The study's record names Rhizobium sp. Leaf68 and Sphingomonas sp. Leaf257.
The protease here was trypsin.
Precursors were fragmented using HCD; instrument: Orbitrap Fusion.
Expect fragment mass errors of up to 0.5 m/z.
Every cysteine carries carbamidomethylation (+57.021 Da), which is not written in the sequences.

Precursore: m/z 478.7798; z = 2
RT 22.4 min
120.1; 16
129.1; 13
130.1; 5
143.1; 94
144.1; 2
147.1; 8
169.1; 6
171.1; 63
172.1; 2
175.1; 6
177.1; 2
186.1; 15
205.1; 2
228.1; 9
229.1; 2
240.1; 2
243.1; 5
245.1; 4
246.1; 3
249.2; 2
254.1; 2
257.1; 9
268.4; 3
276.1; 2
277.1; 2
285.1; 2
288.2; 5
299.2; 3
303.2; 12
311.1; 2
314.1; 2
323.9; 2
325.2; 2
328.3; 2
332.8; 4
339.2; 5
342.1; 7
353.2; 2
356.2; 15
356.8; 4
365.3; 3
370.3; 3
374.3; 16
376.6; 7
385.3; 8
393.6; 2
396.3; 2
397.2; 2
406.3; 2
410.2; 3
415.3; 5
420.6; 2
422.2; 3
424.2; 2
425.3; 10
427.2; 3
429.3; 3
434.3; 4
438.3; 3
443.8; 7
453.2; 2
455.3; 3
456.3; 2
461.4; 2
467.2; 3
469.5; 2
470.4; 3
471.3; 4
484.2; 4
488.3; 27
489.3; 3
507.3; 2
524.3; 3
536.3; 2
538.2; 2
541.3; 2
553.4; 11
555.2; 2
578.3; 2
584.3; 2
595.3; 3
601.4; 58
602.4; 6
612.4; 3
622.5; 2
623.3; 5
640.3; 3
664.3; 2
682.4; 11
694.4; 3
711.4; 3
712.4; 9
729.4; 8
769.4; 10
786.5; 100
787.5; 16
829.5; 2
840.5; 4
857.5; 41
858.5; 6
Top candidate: VAGQLNAGVK (high, 99%)
Formula: C41H73N13O13
Calculated monoisotopic mass: 955.5451 Da
Share of listed intensity explained: 65%
Cleavages seen: 9 of 9
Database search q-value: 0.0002
Precursor neutral mass: 955.545 Da
Residues whose order the peaks leave open: none
Peak labels:
y8 786.5
a2 143.1
b2 171.1
y6 601.4
y9 857.5
y5 488.3
y8 iso1 787.5
y4 374.3
b4 356.2
y1-H2O 129.1
y3 303.2
y8-NH3 769.4
y7-NH3 712.4
b3 228.1
y1 147.1
y7 729.4
y6 iso1 602.4
y9 iso1 858.5
b4-NH3 339.2
y9-NH3 840.5
y5-NH3 471.3
y2 246.1
b8-NH3 694.4
y5 iso1 489.3